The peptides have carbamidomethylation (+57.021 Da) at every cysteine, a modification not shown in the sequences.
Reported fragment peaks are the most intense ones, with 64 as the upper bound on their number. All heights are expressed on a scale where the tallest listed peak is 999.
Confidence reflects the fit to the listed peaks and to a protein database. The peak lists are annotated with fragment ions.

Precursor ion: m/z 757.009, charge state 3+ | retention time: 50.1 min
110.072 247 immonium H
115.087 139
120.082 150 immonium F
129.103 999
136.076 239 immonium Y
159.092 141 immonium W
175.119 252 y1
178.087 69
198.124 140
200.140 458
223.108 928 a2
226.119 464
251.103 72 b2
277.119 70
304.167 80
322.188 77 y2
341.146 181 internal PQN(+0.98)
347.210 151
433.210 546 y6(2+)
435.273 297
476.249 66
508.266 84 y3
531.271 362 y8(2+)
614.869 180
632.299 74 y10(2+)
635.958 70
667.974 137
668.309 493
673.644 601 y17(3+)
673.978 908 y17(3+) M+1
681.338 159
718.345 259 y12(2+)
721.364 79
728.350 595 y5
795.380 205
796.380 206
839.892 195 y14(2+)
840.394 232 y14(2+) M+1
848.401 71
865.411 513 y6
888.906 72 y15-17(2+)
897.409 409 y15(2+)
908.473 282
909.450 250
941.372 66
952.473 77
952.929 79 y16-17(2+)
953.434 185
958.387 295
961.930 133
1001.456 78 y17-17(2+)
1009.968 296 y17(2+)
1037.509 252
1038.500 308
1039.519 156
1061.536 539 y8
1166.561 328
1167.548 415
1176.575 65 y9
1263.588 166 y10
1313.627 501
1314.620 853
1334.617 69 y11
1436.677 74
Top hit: SYPQN(+0.98)GWTASDPVHGYWFR
Estimated confidence: 99%
Chemical formula: C106H137N27O30
Explained intensity: 49%
Source protein: Sialic acid-binding Ig-like lectin 12 (SIGLEC12, Q96PQ1)
Location: 47-65
Organism: Homo sapiens

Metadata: Taxonomy: Homo sapiens. Fragmentation: HCD.